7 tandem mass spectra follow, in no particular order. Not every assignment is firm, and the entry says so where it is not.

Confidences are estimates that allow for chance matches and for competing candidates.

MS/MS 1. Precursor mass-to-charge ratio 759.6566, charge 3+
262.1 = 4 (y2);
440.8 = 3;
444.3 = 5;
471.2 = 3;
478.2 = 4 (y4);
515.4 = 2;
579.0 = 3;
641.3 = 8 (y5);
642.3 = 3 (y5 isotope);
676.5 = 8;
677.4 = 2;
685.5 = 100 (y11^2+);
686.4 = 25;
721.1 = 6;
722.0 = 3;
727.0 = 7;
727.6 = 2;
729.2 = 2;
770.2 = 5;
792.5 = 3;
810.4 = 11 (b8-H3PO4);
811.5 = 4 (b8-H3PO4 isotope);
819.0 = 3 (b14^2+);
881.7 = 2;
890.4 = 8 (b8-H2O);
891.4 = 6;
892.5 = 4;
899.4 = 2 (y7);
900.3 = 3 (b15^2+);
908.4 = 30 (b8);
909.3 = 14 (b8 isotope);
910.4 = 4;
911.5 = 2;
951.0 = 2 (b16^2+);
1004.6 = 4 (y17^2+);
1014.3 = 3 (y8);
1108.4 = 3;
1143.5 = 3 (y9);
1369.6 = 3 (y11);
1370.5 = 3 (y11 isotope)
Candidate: LRPSSS(ph)SIPEEDEEYTDSR, 0.35 or LRPSS(ph)SSIPEEDEEYTDSR, 0.30 or LRPS(ph)SSSIPEEDEEYTDSR, 0.30
The fragments leave the site open.

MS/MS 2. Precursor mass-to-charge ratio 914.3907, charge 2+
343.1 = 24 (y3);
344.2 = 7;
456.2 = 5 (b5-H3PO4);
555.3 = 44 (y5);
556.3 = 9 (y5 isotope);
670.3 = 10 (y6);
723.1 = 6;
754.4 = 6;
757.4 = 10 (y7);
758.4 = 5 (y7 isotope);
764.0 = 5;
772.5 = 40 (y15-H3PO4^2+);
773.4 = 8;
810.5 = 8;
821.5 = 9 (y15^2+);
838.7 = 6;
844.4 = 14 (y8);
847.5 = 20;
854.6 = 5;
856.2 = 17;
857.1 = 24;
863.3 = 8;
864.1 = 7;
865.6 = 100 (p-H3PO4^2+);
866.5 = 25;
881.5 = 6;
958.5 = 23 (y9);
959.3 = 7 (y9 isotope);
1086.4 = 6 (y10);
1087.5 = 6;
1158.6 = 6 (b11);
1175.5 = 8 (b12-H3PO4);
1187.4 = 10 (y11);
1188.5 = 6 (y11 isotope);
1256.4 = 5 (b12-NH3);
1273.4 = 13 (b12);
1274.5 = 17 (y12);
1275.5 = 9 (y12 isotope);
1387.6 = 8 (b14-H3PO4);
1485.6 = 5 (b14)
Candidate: SVVS(ph)TSTQNSSDPDPAR, 0.45 or S(ph)VVSTSTQNSSDPDPAR, 0.30 or SVVST(ph)STQNSSDPDPAR, 0.15 or SVVSTS(ph)TQNSSDPDPAR, 0.05
The fragments leave the site open.

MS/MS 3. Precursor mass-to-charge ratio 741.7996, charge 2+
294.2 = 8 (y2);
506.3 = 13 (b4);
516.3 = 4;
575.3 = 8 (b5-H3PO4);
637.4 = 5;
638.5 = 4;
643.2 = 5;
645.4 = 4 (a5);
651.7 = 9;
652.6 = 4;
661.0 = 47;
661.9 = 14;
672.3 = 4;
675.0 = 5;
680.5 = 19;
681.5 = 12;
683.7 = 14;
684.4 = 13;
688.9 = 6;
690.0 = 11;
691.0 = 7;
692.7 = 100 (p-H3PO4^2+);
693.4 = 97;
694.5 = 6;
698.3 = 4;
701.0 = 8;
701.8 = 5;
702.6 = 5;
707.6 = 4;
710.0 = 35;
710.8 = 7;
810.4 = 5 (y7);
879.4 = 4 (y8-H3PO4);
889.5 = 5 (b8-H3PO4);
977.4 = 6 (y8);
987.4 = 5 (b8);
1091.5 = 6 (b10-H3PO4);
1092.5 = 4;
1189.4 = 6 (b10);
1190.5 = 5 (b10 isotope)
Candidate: RFSDS(ph)SVQSDM(ox)K, 0.75 or RFSDSS(ph)VQSDM(ox)K, 0.20
The fragments leave the site open.

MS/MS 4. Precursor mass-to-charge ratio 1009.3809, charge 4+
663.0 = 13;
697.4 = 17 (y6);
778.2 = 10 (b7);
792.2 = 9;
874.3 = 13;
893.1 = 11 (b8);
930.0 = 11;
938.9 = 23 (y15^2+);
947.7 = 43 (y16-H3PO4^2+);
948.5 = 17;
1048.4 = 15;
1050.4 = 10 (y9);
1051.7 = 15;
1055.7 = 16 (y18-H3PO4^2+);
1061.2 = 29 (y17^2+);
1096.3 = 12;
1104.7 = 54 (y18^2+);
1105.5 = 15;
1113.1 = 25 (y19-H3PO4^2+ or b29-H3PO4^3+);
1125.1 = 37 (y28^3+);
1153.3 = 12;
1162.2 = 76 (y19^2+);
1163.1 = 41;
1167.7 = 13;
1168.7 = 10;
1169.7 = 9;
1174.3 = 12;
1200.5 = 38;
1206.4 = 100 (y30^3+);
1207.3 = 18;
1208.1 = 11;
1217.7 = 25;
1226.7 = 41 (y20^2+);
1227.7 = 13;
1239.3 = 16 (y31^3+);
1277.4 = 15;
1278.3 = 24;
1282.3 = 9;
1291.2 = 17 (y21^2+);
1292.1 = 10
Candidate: GM(ox)DVDEDDSDDDEEEDSEDEEEEET(ph)PKKPEPINK, 0.98

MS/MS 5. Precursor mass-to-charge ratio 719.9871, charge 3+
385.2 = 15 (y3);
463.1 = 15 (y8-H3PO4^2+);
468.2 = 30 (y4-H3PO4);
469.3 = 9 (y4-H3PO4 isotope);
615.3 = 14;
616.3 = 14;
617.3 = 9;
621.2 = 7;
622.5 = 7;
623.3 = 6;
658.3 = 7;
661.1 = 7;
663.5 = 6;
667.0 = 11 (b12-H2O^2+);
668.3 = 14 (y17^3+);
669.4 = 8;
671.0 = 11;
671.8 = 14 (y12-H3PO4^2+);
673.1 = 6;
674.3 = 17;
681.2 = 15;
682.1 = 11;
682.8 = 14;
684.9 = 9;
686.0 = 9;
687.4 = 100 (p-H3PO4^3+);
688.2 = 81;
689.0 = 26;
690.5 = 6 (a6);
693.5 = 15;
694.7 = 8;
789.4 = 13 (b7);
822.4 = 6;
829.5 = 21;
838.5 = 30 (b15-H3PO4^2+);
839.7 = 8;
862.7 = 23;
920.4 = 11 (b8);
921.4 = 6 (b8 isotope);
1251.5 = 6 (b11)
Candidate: RTDESEAMSEDVNKT(ph)PLR, 0.70 or RTDESEAMS(ph)EDVNKTPLR, 0.20
The fragments leave the site open.

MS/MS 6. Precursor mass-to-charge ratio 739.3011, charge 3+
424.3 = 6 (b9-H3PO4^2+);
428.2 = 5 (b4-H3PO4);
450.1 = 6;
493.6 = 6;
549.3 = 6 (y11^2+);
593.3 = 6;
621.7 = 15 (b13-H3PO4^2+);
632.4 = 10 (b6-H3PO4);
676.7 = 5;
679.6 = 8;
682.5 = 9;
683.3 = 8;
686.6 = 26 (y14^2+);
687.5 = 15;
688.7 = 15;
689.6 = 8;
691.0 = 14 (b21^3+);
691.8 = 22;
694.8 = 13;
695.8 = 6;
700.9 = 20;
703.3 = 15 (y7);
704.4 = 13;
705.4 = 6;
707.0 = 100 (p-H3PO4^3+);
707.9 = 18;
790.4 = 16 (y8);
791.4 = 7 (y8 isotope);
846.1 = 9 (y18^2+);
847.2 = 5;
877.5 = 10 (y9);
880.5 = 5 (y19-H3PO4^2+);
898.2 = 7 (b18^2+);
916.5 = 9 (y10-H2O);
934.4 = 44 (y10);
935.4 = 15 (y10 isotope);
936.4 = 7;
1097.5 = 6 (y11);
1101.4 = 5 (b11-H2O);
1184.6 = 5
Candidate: RSDS(ph)GFGGTSSYGSSGSHTSSK, 0.65 or RS(ph)DSGFGGTSSYGSSGSHTSSK, 0.25
The fragments leave the site open.

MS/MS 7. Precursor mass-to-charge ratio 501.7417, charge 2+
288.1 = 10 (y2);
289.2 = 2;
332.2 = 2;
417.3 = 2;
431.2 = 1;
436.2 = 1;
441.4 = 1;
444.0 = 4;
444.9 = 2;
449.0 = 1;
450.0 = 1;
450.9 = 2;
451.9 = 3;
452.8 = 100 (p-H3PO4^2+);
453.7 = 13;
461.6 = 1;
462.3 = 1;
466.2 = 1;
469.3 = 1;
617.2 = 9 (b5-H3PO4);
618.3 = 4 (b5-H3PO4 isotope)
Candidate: RVYS(ph)EIR, 0.80

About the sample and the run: Material from Arabidopsis thaliana was analysed. Sample details: material: whole cell extract phosphopeptides; treatment: in vitro kinase reaction with SnRK2.6; extract: phosphopeptide enrichment; atp label: 16O4-ATP and 18O4-ATP reactions mixed. The peptides come from proteins digested with trypsin. The measurements were made on LTQ Orbitrap Velos. Expect fragment mass errors of up to 0.5 m/z.